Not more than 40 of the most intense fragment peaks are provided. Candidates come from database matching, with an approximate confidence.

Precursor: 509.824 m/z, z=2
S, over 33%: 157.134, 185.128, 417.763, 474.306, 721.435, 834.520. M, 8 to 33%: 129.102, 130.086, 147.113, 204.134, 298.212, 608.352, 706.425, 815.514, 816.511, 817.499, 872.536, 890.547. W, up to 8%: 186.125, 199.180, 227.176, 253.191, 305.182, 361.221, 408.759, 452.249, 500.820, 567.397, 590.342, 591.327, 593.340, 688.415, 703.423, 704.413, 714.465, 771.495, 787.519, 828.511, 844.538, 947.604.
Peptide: ALLLRFTGK 99%
Formula: C48H83N13O11
Explained intensity: 94%
Measured neutral mass: 1017.633 Da
Residues the ladder does not order: none
Peak labels: y1-H2O at 129.102, y1-NH3 at 130.086, y1 at 147.113, a2 at 157.134, b2 at 185.128, y2-H2O at 186.125, internal-LL-CO at 199.180, y2 at 204.134, internal-LL at 227.176, b3 at 298.212, y3 at 305.182, y6++ at 361.221, y7-H2O++ at 408.759, y7++ at 417.763, y4 at 452.249, y8++ at 474.306, precursor-H2O++ at 500.820, b5 at 567.397, y5-H2O at 590.342, y5-NH3 at 591.327, y5 at 608.352, y6-H2O at 703.423, y6-NH3 at 704.413, b6 at 714.465, y6 at 721.435, a7 at 787.519, b7 at 815.514, y7-H2O at 816.511, y7-NH3 at 817.499, y7 at 834.520, a8 at 844.538, b8 at 872.536, y8 at 947.604

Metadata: Sample conditions: run type: standard. Fragmentation type: HCD. The peptides are synthetic standards.